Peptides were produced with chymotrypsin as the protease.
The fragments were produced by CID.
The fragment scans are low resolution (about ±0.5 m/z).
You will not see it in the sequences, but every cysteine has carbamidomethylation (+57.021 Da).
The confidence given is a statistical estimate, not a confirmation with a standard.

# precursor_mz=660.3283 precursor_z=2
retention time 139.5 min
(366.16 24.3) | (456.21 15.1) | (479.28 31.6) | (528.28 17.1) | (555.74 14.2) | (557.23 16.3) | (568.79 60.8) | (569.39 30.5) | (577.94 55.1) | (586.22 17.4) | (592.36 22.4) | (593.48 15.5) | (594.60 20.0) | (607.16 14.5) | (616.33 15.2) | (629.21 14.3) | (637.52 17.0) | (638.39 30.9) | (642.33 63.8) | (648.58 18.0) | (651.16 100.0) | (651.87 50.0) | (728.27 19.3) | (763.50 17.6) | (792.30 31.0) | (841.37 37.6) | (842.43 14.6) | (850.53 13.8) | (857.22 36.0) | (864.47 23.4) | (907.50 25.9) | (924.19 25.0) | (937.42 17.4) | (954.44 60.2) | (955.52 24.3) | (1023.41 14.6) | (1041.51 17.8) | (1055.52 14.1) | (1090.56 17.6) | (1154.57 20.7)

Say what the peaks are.
366.16	y3 +SLF
479.28	y4 +I
592.36	y5 +I
763.50	y7 +GN
864.47	y8 +T
1090.56	y10 +PE
456.21	b4
557.23	b5 +T
728.27	b7 +GN
841.37	b8 +I
954.44	b9 +I
1041.51	b10 +S
1154.57	b11 +L
937.42	b9-17
1023.41	b10-18
586.22	a6
651.16	precursor-18^2
842.43	b8 13C
955.52	b9 13C

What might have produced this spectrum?
NDPETGNIISLF - 99%

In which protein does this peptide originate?
Desmoplakin (DSP, P15924), residues 2340 to 2351.